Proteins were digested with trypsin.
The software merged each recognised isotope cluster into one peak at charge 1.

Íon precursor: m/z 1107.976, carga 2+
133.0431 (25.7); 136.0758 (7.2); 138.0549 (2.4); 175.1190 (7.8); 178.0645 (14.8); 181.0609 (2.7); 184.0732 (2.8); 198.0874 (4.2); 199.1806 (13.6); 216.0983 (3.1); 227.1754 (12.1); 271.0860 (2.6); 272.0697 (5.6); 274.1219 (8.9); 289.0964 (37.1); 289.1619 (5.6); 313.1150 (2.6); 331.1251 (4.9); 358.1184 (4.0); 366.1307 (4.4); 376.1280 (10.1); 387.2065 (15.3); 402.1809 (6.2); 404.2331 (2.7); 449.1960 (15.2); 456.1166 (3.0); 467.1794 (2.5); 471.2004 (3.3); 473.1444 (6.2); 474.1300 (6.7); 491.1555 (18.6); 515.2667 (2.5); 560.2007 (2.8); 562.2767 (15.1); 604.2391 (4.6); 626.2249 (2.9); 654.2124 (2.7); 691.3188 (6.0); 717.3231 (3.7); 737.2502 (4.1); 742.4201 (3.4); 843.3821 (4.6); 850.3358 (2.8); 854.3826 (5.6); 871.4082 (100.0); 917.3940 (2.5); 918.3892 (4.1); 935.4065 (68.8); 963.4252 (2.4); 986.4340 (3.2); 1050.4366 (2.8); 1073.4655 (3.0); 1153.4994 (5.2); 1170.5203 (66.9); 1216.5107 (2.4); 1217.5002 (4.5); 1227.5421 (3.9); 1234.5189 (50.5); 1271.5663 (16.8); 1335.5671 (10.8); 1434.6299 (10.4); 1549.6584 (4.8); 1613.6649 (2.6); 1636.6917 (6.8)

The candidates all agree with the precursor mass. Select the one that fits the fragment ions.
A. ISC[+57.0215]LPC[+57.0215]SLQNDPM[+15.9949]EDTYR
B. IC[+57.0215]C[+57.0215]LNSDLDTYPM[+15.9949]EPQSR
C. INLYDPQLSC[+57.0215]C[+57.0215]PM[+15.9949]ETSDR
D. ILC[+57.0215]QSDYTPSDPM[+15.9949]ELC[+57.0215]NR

D, which is ILC[+57.0215]QSDYTPSDPM[+15.9949]ELC[+57.0215]NR. Count the b and y ions that match: 1 for A, 2 for B, 1 for C and 14 for D.

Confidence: firm, 99%
Peak assignments: 133.0431 [immonium C(cam)]; 136.0758 [immonium Y]; 175.1190 [y1]; 199.1806 [a2]; 227.1754 [b2]; 289.1619 [y2]; 313.1150 [internal-QSD-H2O]; 331.1251 [internal-QSD]; 358.1184 [internal-C[+57.0215]QS-H2O]; 366.1307 [internal-SDY]; 376.1280 [internal-C[+57.0215]QS]; 387.2065 [b3]; 402.1809 [internal-LC[+57.0215]Q]; 449.1960 [y3]; 467.1794 [internal-SDYT]; 491.1555 [internal-C[+57.0215]QSD]; 515.2667 [b4]; 562.2767 [y4]; 691.3188 [y5]; 717.3231 [b6]; 871.4082 [y7-CH4SO]; 917.3940 [y7-H2O]; 918.3892 [y7-NH3]; 935.4065 [y7]; 963.4252 [b8-H2O]; 986.4340 [y8-CH4SO]; 1050.4366 [y8]; 1073.4655 [y9-CH4SO]; 1170.5203 [y10-CH4SO]; 1216.5107 [y10-H2O]; 1217.5002 [y10-NH3]; 1234.5189 [y10]; 1271.5663 [y11-CH4SO]; 1335.5671 [y11]; 1434.6299 [y12-CH4SO]; 1549.6584 [y13-CH4SO]; 1613.6649 [y13]; 1636.6917 [y14-CH4SO]